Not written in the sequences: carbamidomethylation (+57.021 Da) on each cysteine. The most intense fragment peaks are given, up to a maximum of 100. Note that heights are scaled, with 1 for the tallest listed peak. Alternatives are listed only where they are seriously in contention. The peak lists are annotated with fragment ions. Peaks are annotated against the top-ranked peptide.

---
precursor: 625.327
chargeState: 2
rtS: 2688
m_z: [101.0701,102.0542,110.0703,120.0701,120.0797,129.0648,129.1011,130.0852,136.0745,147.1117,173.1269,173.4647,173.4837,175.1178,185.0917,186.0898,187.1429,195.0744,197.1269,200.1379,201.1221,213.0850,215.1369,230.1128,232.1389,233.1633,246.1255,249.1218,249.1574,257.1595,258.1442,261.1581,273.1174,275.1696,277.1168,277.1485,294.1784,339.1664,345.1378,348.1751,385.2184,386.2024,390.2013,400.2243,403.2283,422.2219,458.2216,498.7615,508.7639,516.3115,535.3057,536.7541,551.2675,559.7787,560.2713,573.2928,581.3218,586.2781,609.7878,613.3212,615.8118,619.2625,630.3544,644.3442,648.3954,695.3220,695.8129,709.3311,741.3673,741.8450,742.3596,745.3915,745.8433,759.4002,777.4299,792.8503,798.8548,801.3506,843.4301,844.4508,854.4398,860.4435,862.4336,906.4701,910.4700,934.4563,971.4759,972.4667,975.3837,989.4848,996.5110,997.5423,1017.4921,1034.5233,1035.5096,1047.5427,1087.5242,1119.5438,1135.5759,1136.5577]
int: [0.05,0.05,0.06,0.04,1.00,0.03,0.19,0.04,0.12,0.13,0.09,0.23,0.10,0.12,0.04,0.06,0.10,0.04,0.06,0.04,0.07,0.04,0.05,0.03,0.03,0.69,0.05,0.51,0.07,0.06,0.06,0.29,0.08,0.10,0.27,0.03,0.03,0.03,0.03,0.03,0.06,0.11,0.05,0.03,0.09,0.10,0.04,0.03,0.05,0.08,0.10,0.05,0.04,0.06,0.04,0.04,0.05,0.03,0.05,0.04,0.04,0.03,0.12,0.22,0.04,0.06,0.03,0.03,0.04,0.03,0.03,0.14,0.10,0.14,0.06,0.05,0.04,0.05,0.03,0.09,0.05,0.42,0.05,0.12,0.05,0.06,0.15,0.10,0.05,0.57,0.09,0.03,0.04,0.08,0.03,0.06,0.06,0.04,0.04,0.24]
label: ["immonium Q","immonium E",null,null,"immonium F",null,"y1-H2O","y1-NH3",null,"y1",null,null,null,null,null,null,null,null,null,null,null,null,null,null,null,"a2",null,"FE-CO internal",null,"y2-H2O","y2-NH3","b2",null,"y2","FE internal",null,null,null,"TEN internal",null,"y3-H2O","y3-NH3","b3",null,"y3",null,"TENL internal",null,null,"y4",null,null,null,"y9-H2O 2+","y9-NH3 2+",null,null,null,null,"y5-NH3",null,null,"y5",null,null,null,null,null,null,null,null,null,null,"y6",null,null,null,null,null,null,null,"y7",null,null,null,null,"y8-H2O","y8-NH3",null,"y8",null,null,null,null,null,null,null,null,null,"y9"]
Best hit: IFETENLQQK
Probability: 99%
Chemical formula: C55H88N14O19
Bond coverage: 9 of 9

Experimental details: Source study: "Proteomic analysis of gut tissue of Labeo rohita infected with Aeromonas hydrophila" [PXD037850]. The biological material was derived from Labeo rohita. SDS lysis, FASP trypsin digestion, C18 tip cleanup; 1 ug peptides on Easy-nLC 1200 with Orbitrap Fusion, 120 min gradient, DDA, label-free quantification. Recorded for this sample: material: intestine tissue; treatment: vehicle (PBS injection); time: 48 hours post infection. Digestion protease: trypsin. Mass spectrometer Orbitrap Fusion, fragmentation HCD.